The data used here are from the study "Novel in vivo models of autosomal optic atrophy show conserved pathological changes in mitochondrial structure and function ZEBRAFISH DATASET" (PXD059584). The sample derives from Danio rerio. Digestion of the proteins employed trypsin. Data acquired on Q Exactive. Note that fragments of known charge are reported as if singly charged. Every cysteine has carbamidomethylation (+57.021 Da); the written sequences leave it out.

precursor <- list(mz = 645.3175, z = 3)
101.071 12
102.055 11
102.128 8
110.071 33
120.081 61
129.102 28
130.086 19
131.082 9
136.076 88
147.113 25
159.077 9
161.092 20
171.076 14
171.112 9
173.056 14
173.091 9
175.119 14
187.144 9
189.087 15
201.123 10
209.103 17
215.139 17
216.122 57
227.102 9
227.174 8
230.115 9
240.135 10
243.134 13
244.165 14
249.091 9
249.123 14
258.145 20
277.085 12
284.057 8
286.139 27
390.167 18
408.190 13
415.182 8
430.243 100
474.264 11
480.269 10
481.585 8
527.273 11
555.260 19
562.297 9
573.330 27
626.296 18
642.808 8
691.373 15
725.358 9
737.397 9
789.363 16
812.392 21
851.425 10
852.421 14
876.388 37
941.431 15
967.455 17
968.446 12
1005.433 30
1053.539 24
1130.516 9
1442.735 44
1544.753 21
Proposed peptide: TSTSDPEGFLAHPVNAYK (weak)
Ions assigned:
y1: 147.113
y6: 691.373
y13: 1442.735
b2: 189.087
y1-18: 129.102
y1-17: 130.086
b2-18: 171.076
a2: 161.092
immonium E: 102.055
immonium H: 110.071
immonium F: 120.081
immonium Y: 136.076